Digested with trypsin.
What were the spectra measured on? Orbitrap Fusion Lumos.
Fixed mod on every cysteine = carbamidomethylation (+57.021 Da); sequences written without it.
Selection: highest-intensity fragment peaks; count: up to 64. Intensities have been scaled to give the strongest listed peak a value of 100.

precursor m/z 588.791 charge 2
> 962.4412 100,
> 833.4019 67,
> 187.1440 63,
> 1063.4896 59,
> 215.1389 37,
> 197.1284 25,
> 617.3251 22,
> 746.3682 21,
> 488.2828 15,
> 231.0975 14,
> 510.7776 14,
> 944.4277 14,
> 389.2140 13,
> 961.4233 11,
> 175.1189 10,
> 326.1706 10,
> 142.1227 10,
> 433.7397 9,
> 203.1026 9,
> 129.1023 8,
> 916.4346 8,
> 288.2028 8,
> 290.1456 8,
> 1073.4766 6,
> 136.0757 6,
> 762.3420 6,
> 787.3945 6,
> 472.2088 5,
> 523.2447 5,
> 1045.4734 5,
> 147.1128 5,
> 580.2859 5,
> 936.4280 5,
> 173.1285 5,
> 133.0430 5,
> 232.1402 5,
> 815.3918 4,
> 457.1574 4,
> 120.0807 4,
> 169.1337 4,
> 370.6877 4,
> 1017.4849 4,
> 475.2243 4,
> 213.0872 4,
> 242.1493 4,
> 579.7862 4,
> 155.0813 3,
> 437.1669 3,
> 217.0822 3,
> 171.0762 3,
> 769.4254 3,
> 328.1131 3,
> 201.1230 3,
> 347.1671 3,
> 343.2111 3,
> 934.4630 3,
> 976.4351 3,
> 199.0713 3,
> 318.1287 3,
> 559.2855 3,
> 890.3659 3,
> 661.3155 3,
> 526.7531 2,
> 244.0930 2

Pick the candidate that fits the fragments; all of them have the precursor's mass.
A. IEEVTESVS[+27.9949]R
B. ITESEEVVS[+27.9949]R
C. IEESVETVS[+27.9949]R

Answer: B
In terms of matched b and y ions, the counts are 5 for A, 10 for B and 5 for C.

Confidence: 90%
Peak labels: y1 = 175.1189, a2 = 187.1440, b2-H2O = 197.1284, internal ES-H2O = 199.0713, internal TE-CO = 203.1026, internal TE-H2O = 213.0872, b2 = 215.1389, internal ES = 217.0822, internal TE = 231.0975, y2 = 290.1456, internal TES = 318.1287, b3-H2O = 326.1706, y3 = 389.2140, y4 = 488.2828, y9-H2O²⁺ = 523.2447, prec-H2O²⁺ = 579.7862, y5 = 617.3251, y6 = 746.3682, y7-H2O = 815.3918, y7 = 833.4019, y8-H2O = 944.4277, y8 = 962.4412, y9-H2O = 1045.4734, y9 = 1063.4896